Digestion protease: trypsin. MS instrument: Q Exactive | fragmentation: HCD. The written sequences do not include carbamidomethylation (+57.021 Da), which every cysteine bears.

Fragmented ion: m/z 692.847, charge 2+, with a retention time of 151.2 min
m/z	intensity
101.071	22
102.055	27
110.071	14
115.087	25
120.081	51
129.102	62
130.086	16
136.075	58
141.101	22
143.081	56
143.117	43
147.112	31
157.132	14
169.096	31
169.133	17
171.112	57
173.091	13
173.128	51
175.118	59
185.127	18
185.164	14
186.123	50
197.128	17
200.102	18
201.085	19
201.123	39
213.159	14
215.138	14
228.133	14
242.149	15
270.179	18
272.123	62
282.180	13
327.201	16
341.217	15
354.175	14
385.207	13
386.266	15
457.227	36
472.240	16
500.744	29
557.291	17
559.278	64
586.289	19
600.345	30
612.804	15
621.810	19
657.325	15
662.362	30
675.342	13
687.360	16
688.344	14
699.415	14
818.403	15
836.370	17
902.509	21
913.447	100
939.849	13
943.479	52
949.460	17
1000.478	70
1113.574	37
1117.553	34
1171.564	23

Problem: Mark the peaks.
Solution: 175.12 y_1 +R; 687.36 y_5; 913.45 y_7 +PE; 457.23 y_7(2+); 1000.48 y_8 +S; 500.74 y_8(2+); 1113.57 y_9 +L; 557.29 y_9(2+); 621.81 y_10(2+) +E; 657.33 y_11(2+) +A; 143.08 b_2 +AA; 272.12 b_3 +E; 385.21 b_4 +L; 472.24 b_5 +S; 612.80 y_10-H2O(2+); 115.09 a_2; 102.06 E immonium; 110.07 H immonium; 120.08 F immonium

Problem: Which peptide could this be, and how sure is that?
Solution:
  AAELSPEHLFDR: 99%

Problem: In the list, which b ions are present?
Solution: b2, b3, b4 and b5.

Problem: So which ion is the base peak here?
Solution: The identity of the m/z 913.447 peak is y_7: the last 7 residues (PEHLFDR), charge 1+.

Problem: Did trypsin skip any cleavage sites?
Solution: Zero.